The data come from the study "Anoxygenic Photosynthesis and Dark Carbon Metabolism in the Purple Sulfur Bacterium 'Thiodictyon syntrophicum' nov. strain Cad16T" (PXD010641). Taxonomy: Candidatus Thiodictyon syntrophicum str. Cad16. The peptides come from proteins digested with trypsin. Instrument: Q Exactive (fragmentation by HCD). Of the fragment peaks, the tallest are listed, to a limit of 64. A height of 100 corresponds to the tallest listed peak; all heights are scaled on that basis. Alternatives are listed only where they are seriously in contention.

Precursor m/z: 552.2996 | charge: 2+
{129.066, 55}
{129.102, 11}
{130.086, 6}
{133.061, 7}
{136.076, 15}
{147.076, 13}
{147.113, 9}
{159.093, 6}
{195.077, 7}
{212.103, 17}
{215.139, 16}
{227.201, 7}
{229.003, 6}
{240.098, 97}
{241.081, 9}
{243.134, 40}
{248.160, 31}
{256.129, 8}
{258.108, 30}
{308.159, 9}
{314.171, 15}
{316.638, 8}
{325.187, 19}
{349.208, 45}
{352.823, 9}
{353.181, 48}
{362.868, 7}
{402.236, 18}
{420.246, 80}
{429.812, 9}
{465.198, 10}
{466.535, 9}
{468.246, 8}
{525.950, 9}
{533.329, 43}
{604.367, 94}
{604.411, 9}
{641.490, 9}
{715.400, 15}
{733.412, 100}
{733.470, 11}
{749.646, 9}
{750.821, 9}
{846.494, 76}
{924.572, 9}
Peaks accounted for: 129.102: y1-H2O; 130.086: y1-NH3; 147.113: y1; 215.139: int. LE-CO; 240.098: b2-H2O; 241.081: b2-NH3; 243.134: int. LE; 248.160: y2; 258.108: b2; 314.171: int. LEA; 349.208: y3; 353.181: b3-H2O; 402.236: y4-H2O; 420.246: y4; 533.329: y5; 604.367: y6; 715.400: y7-H2O; 733.412: y7; 846.494: y8
Sequences that fit:
* EQLEAIATTK 99%
Modified residues: none
Elemental formula: C47H82N12O18
Monoisotopic mass: 1102.5870 Da
Precursor mass error: -2.1 ppm
Share of listed intensity explained: 73%
Cleavages seen: 8 of 9
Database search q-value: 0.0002
From protein: Large ribosomal subunit protein uL11 (rplK, A0A2K8U512)
Position in protein: 104-113
Species: Candidatus Thiodictyon